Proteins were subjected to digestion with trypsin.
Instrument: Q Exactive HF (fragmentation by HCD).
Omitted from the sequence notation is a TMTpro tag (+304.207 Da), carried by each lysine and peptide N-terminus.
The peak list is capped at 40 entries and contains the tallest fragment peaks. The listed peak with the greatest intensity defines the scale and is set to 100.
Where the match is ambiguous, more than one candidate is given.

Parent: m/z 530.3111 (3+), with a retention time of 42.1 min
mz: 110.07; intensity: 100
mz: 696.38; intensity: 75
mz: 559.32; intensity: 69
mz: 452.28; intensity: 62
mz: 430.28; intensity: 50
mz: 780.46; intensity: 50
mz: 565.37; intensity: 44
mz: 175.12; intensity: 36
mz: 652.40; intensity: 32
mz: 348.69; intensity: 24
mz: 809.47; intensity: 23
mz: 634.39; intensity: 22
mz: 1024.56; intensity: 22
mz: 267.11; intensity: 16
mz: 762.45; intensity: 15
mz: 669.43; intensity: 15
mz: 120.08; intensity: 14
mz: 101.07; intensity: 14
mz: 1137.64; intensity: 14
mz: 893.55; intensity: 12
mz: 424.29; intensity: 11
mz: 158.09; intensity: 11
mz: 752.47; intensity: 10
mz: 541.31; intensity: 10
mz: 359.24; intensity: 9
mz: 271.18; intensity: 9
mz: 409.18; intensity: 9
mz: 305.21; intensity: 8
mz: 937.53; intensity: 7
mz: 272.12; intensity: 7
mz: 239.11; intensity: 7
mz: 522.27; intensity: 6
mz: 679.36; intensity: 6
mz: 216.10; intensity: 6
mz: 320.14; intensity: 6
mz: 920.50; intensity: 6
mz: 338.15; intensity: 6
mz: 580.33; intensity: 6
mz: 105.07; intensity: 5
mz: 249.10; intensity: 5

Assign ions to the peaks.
{"imm(Q)": 101.07, "imm(H)": 110.07, "imm(F)": 120.08, "y1-NH3": 158.09, "y1": 175.12, "int. SQ": 216.10, "int. HE-CO": 239.11, "int. HE-H2O": 249.10, "int. HE": 267.11, "y2-NH3": 271.18, "int. EAA": 272.12, "whole tag": 305.21, "int. HEA-H2O": 320.14, "int. HEA": 338.15, "y6++": 348.69, "y3": 359.24, "int. HEAA": 409.18, "a1": 424.29, "y4": 430.28, "b1": 452.28, "y5-H2O": 541.31, "y5": 559.32, "b2": 565.37, "b7++": 580.33, "b3-H2O": 634.39, "b3": 652.40, "y6-NH3": 679.36, "y6": 696.38, "a4": 752.47, "b4-H2O": 762.45, "b4": 780.46, "y7": 809.47, "b5": 893.55, "y8-NH3": 920.50, "y8": 937.53, "y9": 1024.56, "y10": 1137.64}

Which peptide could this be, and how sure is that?
#1 FLSQIHEAALR (99%)